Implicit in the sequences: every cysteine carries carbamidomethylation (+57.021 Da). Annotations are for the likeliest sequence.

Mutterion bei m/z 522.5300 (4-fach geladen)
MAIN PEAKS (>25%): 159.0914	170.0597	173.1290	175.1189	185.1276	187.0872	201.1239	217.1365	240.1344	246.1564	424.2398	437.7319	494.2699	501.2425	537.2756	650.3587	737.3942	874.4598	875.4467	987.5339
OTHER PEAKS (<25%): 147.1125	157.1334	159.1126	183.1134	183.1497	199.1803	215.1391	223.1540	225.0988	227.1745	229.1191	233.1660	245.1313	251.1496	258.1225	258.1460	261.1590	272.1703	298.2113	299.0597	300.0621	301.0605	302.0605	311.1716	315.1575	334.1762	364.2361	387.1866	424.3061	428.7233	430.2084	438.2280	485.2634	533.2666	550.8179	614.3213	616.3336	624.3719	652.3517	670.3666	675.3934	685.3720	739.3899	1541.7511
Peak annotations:
175.1189: y1 +R
246.1564: y2 +A
537.2756: y4 +YQ
650.3587: y5 +L
737.3942: y6 +S
874.4598: y7 +H
437.7319: y7 2+
987.5339: y8 +L
494.2699: y8 2+
550.8179: y9 2+ +I
616.3336: y10 2+ +M
258.1460: b2 +EK
387.1866: b3 +E
670.3666: b6 +VLA
428.7233: b7 2+ +W
485.2634: y8-H2O 2+
240.1344: b2-H2O
157.1334: int(LA-CO)
173.1290: int(SL-CO)
183.1134: int(SL-H2O)
185.1276: int(LA)
199.1803: int(IL-CO)
201.1239: int(SL)
217.1365: int(MI-CO)
223.1540: int(LH-CO)
225.0988: int(HS)
227.1745: int(IL)
229.1191: int(EV)
245.1313: int(MI)
251.1496: int(LH)
258.1225: int(AW)
364.2361: int(ILH)
501.2425: int(HSLY)
159.0914: imm W
Peptide: EKEVLAWMILHSLYQAR (99%)
Monoisotopic mass: 2086.1034 Da
Explained intensity: 71%
Protein's organism: Homo sapiens
Order taken from the database: E1-K2, V4-A6, Y14-Q15

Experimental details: Taxon: Homo sapiens. Sample conditions: material: eutopic endometrial stromal cells; clinical group: control (no endometriosis); method: SILAC spike-in standard, Q Exactive LC-MS/MS. The peptides come from proteins digested with trypsin. Fragmented using HCD.